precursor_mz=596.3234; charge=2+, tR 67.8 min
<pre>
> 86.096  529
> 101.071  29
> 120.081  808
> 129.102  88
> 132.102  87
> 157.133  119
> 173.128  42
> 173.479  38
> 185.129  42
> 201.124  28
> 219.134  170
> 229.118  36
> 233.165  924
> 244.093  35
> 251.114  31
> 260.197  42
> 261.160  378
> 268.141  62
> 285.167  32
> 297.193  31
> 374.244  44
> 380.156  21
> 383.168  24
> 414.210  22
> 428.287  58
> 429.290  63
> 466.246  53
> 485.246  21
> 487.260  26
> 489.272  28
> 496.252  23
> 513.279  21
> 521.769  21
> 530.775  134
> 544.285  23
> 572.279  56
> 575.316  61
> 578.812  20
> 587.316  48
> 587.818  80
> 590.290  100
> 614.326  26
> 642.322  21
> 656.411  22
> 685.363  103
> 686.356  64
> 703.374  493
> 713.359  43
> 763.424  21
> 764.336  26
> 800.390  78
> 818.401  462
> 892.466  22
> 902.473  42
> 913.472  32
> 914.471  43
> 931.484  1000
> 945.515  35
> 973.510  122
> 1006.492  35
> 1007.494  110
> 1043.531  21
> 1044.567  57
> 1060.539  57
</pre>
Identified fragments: y1+ +I (132.102), y2+ +S (219.134), y5+ +REA (575.316), y6+ +Q (703.374), y7+ +D (818.401), y8+ +L (931.484), y8++ (466.246), y9+ +I (1044.567), b2+ +FI (261.160), b3+ +L (374.244), b4+ +D (489.272), b7+ +QRE (902.473), b8+ +A (973.510), b8++ (487.260), b9+ +S (1060.539), b9++ (530.775), y2-H2O+ (201.124), y6-H2O+ (685.363), y7-H2O+ (800.390), y8-H2O+ (913.472), b9-H2O++ (521.769), a2+ (233.165), a8+ (945.515), precursor-H2O++ (587.316), int(LD) (229.118), int(DQ) (244.093), int(QR) (285.167), int(QRE) (414.210), int(QREA) (485.246), int(LDQR) (513.279), immonium L/I (86.096), immonium Q (101.071), immonium F (120.081)
Putative peptide: FILDQREASI
Posterior probability: 0.99
Formula: C53H86N14O17
Precursor mass error: +2.3 ppm
Cleavages seen: 8 of 9
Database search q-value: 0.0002
Protein match: Protein sel-1 homolog 1 (SEL1L, Q9UBV2)
Protein positions: 595-604
Residues the ladder does not order: R6-E7

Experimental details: Sample: Homo sapiens. The sample: run type: fraction series; strain: SK-N-MC expressing HLA-A*02:01; material: cells; health: Ewing sarcoma; treatment: interferon gamma; dose: 100 IU/mL; time: 24 h; extract: HLA class I peptides (bb7.2 immunoprecipitation); fraction: 1. Protease digestion: not performed. Mass spectrometer: Orbitrap Fusion. Fragmentation method: HCD.